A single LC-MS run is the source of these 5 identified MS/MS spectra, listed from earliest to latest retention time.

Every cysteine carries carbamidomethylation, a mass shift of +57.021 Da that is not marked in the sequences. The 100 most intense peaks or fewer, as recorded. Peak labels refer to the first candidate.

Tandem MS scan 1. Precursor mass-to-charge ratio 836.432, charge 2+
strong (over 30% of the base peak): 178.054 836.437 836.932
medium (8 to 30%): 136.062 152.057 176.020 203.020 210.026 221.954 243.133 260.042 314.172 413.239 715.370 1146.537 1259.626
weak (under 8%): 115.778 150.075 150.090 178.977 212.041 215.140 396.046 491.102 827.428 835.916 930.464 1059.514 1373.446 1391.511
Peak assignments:
215.140 → a2
243.133 → b2
314.172 → b3
413.239 → b4
715.370 → y13^2
827.428 → precursor-H2O^2
836.437 → precursor^2
836.932 → precursor^2 isotope
930.464 → y8
1059.514 → y9
1146.537 → y10
1259.626 → y11
First choice: IEAVLSEAERSPNEK
Posterior probability: 0.90
Also possible: none
Chemical formula: C70H118N20O27
Calculated monoisotopic mass: 1670.8475 Da

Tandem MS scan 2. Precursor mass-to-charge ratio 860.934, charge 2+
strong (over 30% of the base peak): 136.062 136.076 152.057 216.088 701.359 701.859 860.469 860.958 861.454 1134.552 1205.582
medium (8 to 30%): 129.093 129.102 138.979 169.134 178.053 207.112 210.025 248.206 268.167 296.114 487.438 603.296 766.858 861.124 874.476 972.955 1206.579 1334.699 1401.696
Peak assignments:
129.102 → a2
136.076 → Imm-Y
268.167 → internal PVA
603.296 → y11^2
701.359 → y13^2
701.859 → y13^2 isotope
874.476 → y8
1134.552 → y10
1205.582 → y11
1206.579 → y11 isotope
1401.696 → y13
First choice: VGYPVAMENGAEEVKK
Posterior probability: 0.90
Also possible: none
Chemical formula: C75H121N19O25S
Calculated monoisotopic mass: 1719.8502 Da

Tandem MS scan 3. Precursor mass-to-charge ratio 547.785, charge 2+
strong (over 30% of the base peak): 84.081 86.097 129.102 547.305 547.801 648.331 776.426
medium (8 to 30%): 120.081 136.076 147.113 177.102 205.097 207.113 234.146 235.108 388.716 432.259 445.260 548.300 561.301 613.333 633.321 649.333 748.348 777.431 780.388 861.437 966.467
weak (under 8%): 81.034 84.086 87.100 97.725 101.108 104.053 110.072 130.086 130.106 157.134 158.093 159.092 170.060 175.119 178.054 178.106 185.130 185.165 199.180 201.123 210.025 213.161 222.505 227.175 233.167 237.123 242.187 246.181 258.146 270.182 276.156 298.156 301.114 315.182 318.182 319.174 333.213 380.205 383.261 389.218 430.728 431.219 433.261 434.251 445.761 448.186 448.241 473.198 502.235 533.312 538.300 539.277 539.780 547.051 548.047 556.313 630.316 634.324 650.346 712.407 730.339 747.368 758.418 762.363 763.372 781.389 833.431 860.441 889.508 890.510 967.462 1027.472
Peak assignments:
84.081 → Imm-K-NH3
101.108 → a1
120.081 → Imm-F
129.102 → y1-H2O
130.086 → y1-NH3
130.106 → y1-H2O isotope
147.113 → y1
159.092 → Imm-W
234.146 → y2
298.156 → b2-NH3
315.182 → b2
333.213 → y3
431.219 → b7^2
434.251 → a3
448.241 → y4
539.277 → precursor-NH3^2
539.780 → precursor-NH3^2 isotope
633.321 → y6
634.324 → y6 isotope
762.363 → b6
763.372 → b6 isotope
780.388 → y7
781.389 → y7 isotope
833.431 → a7
861.437 → b7
966.467 → y8
967.462 → y8 isotope
First choice: KWFGQDVSK
Posterior probability: 0.99
Also possible: none
Chemical formula: C51H75N13O14
Calculated monoisotopic mass: 1093.5556 Da
Likely interfering peptide: GFIKSELGSR/2 at m/z 547.30, with y1 175.119, b2 205.097, b3 318.182, y3 319.174, y4 432.259, b5 533.312, y5 561.301, y6 648.331, y7 776.426, y8 889.508

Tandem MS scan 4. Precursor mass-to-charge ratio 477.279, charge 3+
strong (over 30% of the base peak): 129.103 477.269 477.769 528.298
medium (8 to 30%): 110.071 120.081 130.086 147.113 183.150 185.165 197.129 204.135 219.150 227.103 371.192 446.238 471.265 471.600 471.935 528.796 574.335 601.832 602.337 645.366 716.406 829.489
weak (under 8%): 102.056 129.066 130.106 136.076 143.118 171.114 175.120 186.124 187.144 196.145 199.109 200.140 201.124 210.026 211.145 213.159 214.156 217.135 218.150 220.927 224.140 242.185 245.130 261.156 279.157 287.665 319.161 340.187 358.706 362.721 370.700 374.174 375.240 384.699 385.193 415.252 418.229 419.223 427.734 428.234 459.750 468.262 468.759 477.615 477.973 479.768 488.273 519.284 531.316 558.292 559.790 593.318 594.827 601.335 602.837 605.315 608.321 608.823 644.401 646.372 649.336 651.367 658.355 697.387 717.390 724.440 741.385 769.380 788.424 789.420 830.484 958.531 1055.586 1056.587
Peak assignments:
102.056 → Imm-E
120.081 → Imm-F
129.103 → y1-H2O
130.086 → y1-NH3
130.106 → y1-H2O isotope
147.113 → y1
200.140 → y2-H2O
201.124 → y2-NH3
211.145 → b2-NH3
218.150 → y2
279.157 → y6-NH3^2
287.665 → y6^2
340.187 → internal PEL
358.706 → y8^2
374.174 → internal FPE
375.240 → b3
415.252 → y9^2
446.238 → y5
479.768 → y10^2
519.284 → y11-H2O^2
528.298 → y11^2
528.796 → y11^2 isotope
574.335 → y6
593.318 → y12-NH3^2
601.335 → b5
601.832 → y12^2
602.337 → y12^2 isotope
602.837 → y12^2 2nd isotope
645.366 → y7
646.372 → y7 isotope
651.367 → y13^2
697.387 → b6-NH3
716.406 → y8
829.489 → y9
958.531 → y10
1055.586 → y11
1056.587 → y11 isotope
First choice: KVFPELAAKGGNAK
Posterior probability: 0.99
Also possible: none
Chemical formula: C65H108N18O18
Calculated monoisotopic mass: 1428.8089 Da
Likely interfering peptide: QLVNHGHILVDGK/3 at m/z 477.27, with y2 204.135, y3 319.161, y4 418.229, y5 531.316, y6 644.401

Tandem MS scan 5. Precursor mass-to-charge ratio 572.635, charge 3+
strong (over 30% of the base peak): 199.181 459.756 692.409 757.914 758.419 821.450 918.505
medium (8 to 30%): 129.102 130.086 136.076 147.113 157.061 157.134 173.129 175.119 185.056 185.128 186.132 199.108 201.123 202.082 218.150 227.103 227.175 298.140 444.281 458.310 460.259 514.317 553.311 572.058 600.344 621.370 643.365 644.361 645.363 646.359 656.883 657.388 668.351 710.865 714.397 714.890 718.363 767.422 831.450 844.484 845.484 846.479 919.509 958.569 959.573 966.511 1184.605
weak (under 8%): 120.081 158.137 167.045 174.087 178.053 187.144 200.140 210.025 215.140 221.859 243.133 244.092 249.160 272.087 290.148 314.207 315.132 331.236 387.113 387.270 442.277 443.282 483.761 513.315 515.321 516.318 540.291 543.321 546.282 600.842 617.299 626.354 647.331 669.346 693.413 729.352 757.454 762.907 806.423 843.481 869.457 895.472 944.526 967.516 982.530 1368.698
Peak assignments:
129.102 → y1-H2O
130.086 → y1-NH3
147.113 → y1
174.087 → a2
185.056 → b2-NH3
200.140 → y2-H2O
201.123 → y2-NH3
202.082 → b2
218.150 → y2
272.087 → b3-NH3
314.207 → y3-NH3
331.236 → y3
387.113 → b4-NH3
543.321 → y9^2
600.344 → y10^2
600.842 → y10^2 isotope
656.883 → y11^2
657.388 → y11^2 isotope
714.397 → y12^2
757.914 → y13^2
758.419 → y13^2 isotope
806.423 → y14-NH3^2
First choice: SNSDLNIERINELAK
Posterior probability: 0.99
Also possible: none
Chemical formula: C71H122N22O27
Calculated monoisotopic mass: 1714.8850 Da
Taxon: Staphylococcus aureus

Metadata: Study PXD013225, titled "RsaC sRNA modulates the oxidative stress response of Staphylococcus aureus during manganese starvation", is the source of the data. Sample origin: Staphylococcus aureus. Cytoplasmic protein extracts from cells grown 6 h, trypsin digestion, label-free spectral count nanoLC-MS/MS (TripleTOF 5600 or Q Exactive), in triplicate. Recorded for this sample: material: cytoplasmic proteins; method: label-free nanoLC-MS/MS. Digest: trypsin.